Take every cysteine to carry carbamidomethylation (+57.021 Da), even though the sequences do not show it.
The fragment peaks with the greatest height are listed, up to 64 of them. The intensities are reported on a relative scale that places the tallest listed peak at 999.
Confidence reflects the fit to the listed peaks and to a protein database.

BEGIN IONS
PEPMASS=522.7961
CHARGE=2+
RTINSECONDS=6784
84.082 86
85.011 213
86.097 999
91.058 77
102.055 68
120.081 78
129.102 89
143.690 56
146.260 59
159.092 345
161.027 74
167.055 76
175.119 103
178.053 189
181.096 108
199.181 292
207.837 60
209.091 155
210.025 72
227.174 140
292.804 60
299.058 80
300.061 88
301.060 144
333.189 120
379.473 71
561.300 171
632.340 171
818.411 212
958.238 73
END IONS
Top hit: LLWAIDTGR - confident
Monoisotopic mass: 1043.5764 Da
Precursor error: +1.2 ppm
Intensity explained: 56%
Bond coverage: 5 of 8
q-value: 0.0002
Peak labels: y1 (175.12); y3 (333.19); y5 (561.30); y6 (632.34); y7 (818.41); b2 (227.17); a2 (199.18); L/I immonium (86.10); W immonium (159.09)

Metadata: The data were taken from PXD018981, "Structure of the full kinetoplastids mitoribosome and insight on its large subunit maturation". Species in the dataset: Leishmania tarentolae and Trypanosoma cruzi cruzi. Digest: trypsin. Acquired on Q Exactive.